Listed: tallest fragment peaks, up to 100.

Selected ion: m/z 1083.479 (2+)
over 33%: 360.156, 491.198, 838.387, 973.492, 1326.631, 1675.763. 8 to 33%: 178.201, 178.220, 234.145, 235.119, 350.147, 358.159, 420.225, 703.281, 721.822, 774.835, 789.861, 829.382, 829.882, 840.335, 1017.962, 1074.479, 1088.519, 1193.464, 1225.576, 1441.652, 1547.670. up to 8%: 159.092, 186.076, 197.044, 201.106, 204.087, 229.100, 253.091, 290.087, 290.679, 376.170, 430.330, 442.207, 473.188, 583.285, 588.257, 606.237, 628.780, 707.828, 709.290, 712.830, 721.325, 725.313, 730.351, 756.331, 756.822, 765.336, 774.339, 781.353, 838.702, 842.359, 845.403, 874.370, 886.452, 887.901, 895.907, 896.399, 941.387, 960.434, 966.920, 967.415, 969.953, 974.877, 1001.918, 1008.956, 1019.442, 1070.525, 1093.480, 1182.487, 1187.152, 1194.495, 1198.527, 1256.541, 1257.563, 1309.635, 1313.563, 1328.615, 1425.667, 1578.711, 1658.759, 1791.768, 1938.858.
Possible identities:
1. MPFDPHDTHDSRFYWSK (99%)
PTMs: none | Chemical formula: C99H132N26O28S | Calculated monoisotopic mass: 2164.9425 Da | Observed mass: 2164.943 Da
Ions assigned:
159.092,Imm-W
201.106,a2
229.100,b2
234.145,y2
235.119,int. PH
350.147,int. DPH
358.159,b3-H2O
360.156,int. PFD
376.170,b3
420.225,y3
473.188,b4-H2O
491.198,b4
583.285,y4
588.257,b5
703.281,int. PHDTHD
709.290,int. PFDPHD
721.325,y11^2
725.313,b6
730.351,y5
781.353,y12-NH3^2
789.861,y12^2
829.382,y13-H2O^2
829.882,y13-NH3^2
838.387,y13^2
840.335,b7
886.452,y6
895.907,y14^2
941.387,b8
960.434,y15-H2O^2
966.920,b15^2
967.415,b15^2+i
973.492,y7
1001.918,b16-NH3^2
1008.956,y16-H2O^2
1017.962,y16^2
1074.479,parent-H2O^2
1088.519,y8
1193.464,b10
1225.576,y9
1326.631,y10
1441.652,y11
1578.711,y12
1675.763,y13

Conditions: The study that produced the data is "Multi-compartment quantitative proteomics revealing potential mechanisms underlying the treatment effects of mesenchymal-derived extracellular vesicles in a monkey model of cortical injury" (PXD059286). The specimen is from Macaca mulatta. High Select depletion of abundant plasma proteins, detergent-cocktail extraction, precipitation and on-pellet trypsin digestion (SEPOD); nano-LC on 65 cm CSH C18 column, 180 min gradient, Orbitrap Fusion Lumos DDA, 240k MS1, HCD MS2 in Orbitrap. Proteolysis was carried out with trypsin. Note that the data were acquired on Orbitrap Fusion Lumos with HCD fragmentation.